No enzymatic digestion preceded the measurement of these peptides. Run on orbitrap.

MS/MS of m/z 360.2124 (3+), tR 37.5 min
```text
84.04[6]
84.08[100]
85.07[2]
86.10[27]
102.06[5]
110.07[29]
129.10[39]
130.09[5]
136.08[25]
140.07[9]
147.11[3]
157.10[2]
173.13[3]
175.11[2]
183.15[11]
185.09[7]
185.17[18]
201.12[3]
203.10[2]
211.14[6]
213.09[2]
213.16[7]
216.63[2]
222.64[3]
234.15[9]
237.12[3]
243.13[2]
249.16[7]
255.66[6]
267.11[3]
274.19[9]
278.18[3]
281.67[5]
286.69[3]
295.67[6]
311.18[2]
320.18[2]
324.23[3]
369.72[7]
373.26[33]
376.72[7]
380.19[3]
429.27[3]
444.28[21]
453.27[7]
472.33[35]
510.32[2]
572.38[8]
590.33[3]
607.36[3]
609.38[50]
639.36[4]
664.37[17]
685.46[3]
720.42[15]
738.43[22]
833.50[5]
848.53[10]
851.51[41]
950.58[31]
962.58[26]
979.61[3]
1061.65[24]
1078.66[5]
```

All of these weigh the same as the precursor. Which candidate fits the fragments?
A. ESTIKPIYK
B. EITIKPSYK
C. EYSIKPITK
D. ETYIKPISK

It's D: ETYIKPISK. Tally of matched b and y ions: 1 for A, 2 for B, 1 for C and 8 for D.

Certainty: 90%
Matched peaks: 84.04 imm E-H2O; 84.08 imm K-NH3; 86.10 imm L/I; 102.06 a1; 129.10 y1-H2O; 130.09 y1-NH3; 136.08 imm Y; 147.11 y1; 203.10 a2; 213.09 b2-H2O; 222.64 y4 2+; 234.15 y2; 278.18 y5-NH3 2+; 286.69 y5 2+; 444.28 y4; 572.38 y5; 685.46 y6; 848.53 y7